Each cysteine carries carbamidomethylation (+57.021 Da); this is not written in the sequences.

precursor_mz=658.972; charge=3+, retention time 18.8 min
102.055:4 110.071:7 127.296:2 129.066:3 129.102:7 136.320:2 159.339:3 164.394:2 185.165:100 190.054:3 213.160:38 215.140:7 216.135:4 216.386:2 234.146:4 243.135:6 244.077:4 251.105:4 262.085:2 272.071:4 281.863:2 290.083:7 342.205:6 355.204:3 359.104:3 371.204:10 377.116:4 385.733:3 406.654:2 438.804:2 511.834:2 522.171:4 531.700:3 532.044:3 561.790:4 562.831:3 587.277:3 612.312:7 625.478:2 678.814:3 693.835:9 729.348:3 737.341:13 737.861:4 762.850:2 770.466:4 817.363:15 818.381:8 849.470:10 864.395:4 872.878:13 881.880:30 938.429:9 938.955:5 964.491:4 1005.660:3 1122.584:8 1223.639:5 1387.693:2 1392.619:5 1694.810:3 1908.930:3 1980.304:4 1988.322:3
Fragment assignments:
ion	m/z
y2	234.146
y3	371.204
y12 2+	693.835
y13 2+	737.341
y14 2+	817.363
y15 2+	881.880
y16 2+	938.429
b2	213.160
b3	342.205
y1-H2O	129.102
y2-H2O	216.135
y15-H2O 2+	872.878
a2	185.165
int(IE-CO)	215.140
int(IE)	243.135
int(SY)	251.105
int(EC-CO)	262.085
int(EC-H2O)	272.071
int(EC)	290.083
int(ECS-H2O)	359.104
int(ECS)	377.116
immonium E	102.055
immonium H	110.071
Candidate: VIECSYTSADGQRHHSK (strong, 90%)
PTMs: only the fixed ones; Chemical formula: C81H127N27O29S; Bond coverage: 7 of 16; Protein match: 7-dehydrocholesterol reductase (DHCR7, Q9UBM7); Residues: 377-393

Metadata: Species sampled: Homo sapiens. Proteins were subjected to digestion with trypsin. Fragmentation was done with HCD.